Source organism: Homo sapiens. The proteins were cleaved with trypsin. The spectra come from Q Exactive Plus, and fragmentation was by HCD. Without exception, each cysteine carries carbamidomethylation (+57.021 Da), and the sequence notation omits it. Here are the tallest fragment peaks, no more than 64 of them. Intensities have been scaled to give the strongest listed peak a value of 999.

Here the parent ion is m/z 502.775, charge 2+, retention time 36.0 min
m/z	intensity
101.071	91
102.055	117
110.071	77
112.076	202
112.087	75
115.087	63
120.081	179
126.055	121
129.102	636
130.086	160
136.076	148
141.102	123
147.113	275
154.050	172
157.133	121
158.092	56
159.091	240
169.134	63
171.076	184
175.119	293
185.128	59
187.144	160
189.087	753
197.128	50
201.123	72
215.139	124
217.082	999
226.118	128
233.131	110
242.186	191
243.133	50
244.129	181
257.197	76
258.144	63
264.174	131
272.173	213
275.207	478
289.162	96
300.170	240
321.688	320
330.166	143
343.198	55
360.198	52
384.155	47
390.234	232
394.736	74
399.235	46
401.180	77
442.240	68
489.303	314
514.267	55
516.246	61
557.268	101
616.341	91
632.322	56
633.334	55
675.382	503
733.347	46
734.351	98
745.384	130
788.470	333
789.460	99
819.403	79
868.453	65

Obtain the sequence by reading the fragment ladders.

Precursor (2+) at m/z 502.775: neutral mass 1003.535 Da.

y series, C-terminal end first, starting from the mass of water plus a proton (19.018):
y1 147.113: +128.095 = K
y2 275.207: +128.094 = K
y3 390.234: +115.027 = D
y4 489.303: +99.069 = V
y5 675.382: +186.079 = W
y6 788.470: +113.088 = L/I
Remainder from the last y ion to MH+: 216.07 = a gap, perhaps D + T, or E + S

b ions, from the N-terminus, starting at a proton (1.007):
b2 217.082: +216.075 = a gap, perhaps D + T, or E + S
b3 330.166: +113.084 = L/I
b4 516.246: +186.080 = W

Result: {216.075}LWVDKK, incomplete where a mass is shown. L = Leu or Ile.

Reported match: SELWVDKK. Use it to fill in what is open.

216.075 = SE (calculated 216.075)
The whole peptide comes to 1003.534 Da, against 1003.535 measured.

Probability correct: 0.99
Ions assigned: {"imm(E)": 102.06, "y_1-H2O": 129.10, "y_1-NH3": 130.09, "y_1": 147.11, "imm(W)": 159.09, "a_2": 189.09, "internal EL-CO": 215.14, "b_2": 217.08, "internal EL": 243.13, "internal DK": 244.13, "y_2-H2O": 257.20, "y_2": 275.21, "internal LW": 300.17, "b_3": 330.17, "internal VDK": 343.20, "y_3": 390.23, "y_6++": 394.74, "internal WVD": 401.18, "y_4": 489.30, "internal LWVD": 514.27, "b_4": 516.25, "y_5": 675.38, "y_6": 788.47}